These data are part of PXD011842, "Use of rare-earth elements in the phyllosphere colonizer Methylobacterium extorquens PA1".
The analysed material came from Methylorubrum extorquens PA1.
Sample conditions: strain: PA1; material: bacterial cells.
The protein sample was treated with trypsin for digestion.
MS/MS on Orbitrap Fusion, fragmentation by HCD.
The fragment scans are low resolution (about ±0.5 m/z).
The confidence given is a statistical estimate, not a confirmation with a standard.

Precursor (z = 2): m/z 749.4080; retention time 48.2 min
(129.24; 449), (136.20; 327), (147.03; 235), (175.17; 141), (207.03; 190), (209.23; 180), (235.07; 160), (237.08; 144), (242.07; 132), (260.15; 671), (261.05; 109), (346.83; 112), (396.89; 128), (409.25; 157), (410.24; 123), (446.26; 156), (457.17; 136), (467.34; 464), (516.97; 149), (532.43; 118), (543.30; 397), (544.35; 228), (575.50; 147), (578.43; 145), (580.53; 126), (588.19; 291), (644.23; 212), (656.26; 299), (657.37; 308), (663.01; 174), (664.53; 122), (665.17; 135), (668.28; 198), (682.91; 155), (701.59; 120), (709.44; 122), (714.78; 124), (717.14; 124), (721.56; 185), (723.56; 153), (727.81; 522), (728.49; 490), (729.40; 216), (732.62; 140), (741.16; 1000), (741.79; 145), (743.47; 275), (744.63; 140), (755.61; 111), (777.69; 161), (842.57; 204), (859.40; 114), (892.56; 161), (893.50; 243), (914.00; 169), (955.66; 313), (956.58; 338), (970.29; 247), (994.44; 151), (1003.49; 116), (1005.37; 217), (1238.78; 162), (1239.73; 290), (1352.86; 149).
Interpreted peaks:
129.24 → y1-H2O
147.03 → y1
207.03 → a2
235.07 → b2
242.07 → y2-H2O
260.15 → y2
446.26 → y4
543.30 → y5
575.50 → y11^2
588.19 → b7-H2O
656.26 → y6
743.47 → b8
744.63 → b8 iso1
755.61 → y7
842.57 → b9
892.56 → y8
955.66 → b10
1005.37 → y9
1238.78 → b13
Proposed sequence: YAGGGSIHVLPADLK (confidence 99%)
Modifications: none | Molecular formula: C68H108N18O20 | Backbone bonds with an ion: 10 of 14 | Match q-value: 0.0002 | From protein: D-alanine--D-alanine ligase (ddl, A9VWV8) | Residues: 210-224 | Order not shown by the fragments: Y1-A2, G5-S6, A12-D13